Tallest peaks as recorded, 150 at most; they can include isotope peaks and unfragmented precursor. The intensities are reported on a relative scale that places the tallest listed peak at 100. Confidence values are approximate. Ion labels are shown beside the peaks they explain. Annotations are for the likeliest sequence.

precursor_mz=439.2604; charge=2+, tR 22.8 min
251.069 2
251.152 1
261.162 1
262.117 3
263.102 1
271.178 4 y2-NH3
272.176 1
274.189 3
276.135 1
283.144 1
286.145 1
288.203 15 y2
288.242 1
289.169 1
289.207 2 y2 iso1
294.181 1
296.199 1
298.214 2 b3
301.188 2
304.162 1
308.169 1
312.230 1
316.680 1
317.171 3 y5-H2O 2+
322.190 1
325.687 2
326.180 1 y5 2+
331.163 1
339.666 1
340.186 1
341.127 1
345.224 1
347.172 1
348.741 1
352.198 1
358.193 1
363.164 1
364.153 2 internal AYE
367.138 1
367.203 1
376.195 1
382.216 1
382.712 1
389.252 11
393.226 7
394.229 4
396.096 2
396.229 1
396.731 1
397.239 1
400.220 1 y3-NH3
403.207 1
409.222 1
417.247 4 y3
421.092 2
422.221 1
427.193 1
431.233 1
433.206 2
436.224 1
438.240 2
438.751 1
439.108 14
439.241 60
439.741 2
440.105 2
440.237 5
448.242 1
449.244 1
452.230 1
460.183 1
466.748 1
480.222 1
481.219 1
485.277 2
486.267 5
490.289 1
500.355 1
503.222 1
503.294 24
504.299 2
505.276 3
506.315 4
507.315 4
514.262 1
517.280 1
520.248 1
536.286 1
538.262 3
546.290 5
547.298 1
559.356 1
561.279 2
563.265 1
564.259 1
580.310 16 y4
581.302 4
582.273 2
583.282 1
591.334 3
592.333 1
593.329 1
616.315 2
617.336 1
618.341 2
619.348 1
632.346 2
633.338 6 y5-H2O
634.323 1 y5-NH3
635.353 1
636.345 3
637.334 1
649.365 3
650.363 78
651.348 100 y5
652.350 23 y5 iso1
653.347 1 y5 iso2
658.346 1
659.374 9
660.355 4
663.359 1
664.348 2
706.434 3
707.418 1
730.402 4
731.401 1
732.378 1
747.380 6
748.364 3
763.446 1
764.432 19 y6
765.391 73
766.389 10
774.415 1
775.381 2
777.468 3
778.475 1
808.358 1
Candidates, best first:
- LLAYELR, 0.99
Monoisotopic mass: 876.5069 Da
Mass error: -0.7 ppm
Bond coverage: 5 of 6
Protein: Glycosyl hyrolase, family 3 (MXAN_6621, Q1CXY4)
Residues: 110-116
Neutral mass: 876.506 Da
Order taken from the database: L6-R7
Likely also present: GGDHLTPEIFAR, charge 3, m/z 438.22; its peaks: 367.138 = b4, 393.226 = y3, 480.222 = b5, 635.353 = y5

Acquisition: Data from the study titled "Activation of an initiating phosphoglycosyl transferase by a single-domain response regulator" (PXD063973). organism=Myxococcus xanthus DK 1622. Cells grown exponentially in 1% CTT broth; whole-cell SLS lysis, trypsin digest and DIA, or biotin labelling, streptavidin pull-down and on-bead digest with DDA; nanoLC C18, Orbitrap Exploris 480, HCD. Conditions of this sample: strain: DK1622 background; material: cells. Proteolytic enzyme: trypsin. Acquisition: HCD on Orbitrap Exploris 480.